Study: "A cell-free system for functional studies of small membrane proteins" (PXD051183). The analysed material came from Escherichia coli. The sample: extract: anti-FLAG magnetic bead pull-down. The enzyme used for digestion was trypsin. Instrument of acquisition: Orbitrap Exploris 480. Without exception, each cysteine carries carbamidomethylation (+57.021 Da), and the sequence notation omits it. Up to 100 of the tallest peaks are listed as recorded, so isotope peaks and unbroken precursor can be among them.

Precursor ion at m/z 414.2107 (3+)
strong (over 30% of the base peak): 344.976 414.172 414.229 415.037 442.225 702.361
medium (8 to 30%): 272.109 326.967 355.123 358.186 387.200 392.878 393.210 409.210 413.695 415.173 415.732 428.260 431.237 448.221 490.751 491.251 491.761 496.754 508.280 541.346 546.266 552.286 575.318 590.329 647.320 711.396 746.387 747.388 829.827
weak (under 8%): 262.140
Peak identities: 262.140 y(2) | 409.210 y(3) | 546.266 y(4) | 647.320 y(5) | 746.387 y(6) | 442.225 y(7)++ | 490.751 y(8)++ | 358.186 b(3) | 392.878 precursor-CH4SO+++ | 393.210 precursor-CH4SO+++ isotope | 491.251 y(8)++ isotope | 747.388 y(6) isotope
Candidate: M[+15.9949]IPHVTHFDK 99%
Modifications: oxidation on M1 | Chemical formula: C56H85N15O15S | Calculated mass: 1239.6070 Da | Precursor mass error: +2.6 ppm | Share of listed intensity explained: 27% | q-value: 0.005 | From protein: Dihydrolipoyllysine-residue acetyltransferase component of pyruvate dehydrogenase complex (aceF, P06959) | Position in protein: 422-431